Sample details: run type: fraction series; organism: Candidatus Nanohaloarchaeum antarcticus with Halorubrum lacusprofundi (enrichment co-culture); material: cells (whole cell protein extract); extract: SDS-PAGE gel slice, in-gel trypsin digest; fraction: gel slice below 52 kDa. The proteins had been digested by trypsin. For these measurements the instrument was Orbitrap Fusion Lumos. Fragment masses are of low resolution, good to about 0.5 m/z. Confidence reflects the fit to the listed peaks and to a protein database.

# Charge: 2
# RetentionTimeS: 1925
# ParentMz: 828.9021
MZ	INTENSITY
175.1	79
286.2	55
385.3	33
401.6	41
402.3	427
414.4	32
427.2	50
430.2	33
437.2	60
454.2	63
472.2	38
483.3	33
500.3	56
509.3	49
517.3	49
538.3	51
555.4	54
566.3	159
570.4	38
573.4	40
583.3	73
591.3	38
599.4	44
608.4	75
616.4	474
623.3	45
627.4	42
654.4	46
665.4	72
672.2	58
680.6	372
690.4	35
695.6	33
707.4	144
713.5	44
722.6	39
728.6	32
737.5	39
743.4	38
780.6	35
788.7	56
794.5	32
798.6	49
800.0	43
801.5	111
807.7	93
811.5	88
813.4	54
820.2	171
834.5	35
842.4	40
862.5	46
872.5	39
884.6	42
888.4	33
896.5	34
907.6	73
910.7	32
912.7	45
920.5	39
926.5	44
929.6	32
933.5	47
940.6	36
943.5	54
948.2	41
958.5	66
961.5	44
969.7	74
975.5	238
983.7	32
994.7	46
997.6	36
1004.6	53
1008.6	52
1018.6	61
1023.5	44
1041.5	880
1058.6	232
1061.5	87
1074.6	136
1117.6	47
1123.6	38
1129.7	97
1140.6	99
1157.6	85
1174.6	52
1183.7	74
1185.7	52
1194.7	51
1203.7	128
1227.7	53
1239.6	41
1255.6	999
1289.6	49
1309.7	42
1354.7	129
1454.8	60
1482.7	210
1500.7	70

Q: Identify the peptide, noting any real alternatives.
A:
* (-17.03)-QADREVFPDVDVQR, 0.99

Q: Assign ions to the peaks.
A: 1255.6 b11; 1041.5 b9; 616.4 y5; 402.3 y3; 680.6 y11++; 975.5 y8; 1482.7 b13; 820.2 p-H2O++; 566.3 b5-NH3; 1074.6 y9; 1354.7 b12; 1203.7 y10; 801.5 a7; 1140.6 b10; 811.5 b7-H2O or y7-NH3; 175.1 y1; 583.3 b5; 665.4 b6-NH3; 958.5 y8-NH3; 454.2 b4; 437.2 b4-NH3; 1454.8 a13; 500.3 y4-NH3; 286.2 y2-NH3; 517.3 y4; 654.4 a6; 1023.5 b9-H2O; 599.4 y5-NH3; 713.5 y6-H2O; 926.5 b8; 1123.6 b10-NH3; 385.3 y3-NH3